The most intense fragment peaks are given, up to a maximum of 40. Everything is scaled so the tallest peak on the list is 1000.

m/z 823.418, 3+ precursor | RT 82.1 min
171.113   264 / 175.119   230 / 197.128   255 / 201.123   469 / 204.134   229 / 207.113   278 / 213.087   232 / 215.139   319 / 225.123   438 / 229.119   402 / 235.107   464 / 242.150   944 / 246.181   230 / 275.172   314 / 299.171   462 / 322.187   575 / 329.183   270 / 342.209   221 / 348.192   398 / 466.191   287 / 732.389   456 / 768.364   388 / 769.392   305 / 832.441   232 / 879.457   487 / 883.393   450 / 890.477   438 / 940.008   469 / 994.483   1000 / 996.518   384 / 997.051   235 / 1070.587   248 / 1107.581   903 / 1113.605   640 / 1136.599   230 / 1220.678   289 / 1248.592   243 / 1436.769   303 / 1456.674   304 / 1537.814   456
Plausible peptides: {"SATGYVNNLVNDLLDFSQLEAGK": "90%"}
PTMs: none | Chemical formula: C108H170N28O38 | Intensity explained: 19% | Precursor neutral mass: 2467.232 Da | Residues whose order the peaks leave open: S1-D12, S17-E20, G22-K23
Assigned peaks: 204.134 y2, 275.172 y3, 732.389 y7, 879.457 y8, 994.483 y9, 1248.592 b12, 329.183 SQL internal

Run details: Sampled organism(s): Maribacter sp. MAR_2009_72. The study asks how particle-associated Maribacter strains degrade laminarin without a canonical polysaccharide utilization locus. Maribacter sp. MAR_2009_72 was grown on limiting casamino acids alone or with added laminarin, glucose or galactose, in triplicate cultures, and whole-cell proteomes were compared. Sample conditions: strain: MAR_2009_72 (DSM 29384); material: cells; medium: HaHa_100V with 0.3 g/L casamino acids; treatment: galactose; dose: 2 g/L; time: harvest at OD600 0.25. Digestion enzyme: trypsin. MS2 spectra: HCD, acquired on Q Exactive HF.